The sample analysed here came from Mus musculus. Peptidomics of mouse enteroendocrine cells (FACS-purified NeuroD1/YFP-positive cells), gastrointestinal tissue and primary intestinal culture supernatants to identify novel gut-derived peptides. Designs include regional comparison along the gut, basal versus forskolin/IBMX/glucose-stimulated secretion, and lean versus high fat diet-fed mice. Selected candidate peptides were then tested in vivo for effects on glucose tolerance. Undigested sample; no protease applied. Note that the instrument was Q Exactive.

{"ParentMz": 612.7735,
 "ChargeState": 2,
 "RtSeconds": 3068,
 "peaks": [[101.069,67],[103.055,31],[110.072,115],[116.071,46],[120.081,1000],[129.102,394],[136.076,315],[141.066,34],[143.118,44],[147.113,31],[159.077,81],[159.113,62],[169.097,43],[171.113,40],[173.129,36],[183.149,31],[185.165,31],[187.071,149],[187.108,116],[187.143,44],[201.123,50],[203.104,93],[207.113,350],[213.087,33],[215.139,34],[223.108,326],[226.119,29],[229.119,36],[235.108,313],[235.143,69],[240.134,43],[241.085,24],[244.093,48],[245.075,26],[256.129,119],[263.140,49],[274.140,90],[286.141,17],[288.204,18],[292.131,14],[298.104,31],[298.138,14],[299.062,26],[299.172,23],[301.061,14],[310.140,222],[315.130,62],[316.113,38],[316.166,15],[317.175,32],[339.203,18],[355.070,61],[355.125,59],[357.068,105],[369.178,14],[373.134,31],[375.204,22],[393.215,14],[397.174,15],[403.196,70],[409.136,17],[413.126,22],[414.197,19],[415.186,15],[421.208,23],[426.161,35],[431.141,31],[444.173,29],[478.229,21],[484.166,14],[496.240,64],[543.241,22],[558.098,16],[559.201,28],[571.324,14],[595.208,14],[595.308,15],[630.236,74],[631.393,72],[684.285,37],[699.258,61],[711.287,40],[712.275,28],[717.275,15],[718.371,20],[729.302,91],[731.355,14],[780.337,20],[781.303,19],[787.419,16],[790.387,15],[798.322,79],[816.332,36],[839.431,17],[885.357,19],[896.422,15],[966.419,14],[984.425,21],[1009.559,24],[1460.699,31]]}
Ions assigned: 223.108 = y2 +FG, 310.140 = y3 +S, 496.240 = y5 +SV, 595.308 = y6 +V, 187.071 = b2 +GE, 316.113 = b3 +E, 431.141 = b4 +D, 559.201 = b5 +Q, 630.236 = b6 +A, 729.302 = b7 +V, 816.332 = b8 +S, 292.131 = y3-H2O, 478.229 = y5-H2O, 298.104 = b3-H2O, 413.126 = b4-H2O, 711.287 = b7-H2O, 712.275 = b7-NH3, 798.322 = b8-H2O, 984.425 = b10-H2O, 159.077 = a2, 256.129 = int(SVS-H2O), 274.140 = int(SVS), 299.172 = int(QAV), 315.130 = int(DQA), 355.125 = int(EDQ-H2O), 373.134 = int(EDQ), 414.197 = int(DQAV), 421.208 = int(SVSF), 444.173 = int(EDQA), 101.069 = Q immonium, 120.081 = F immonium
Top candidate: GEEDQAVSVSFG, probability 99%
Mods: none | Intensity explained: 45% | Bond coverage: 9 of 11 | Residues whose order the peaks leave open: G1-E2, F11-G12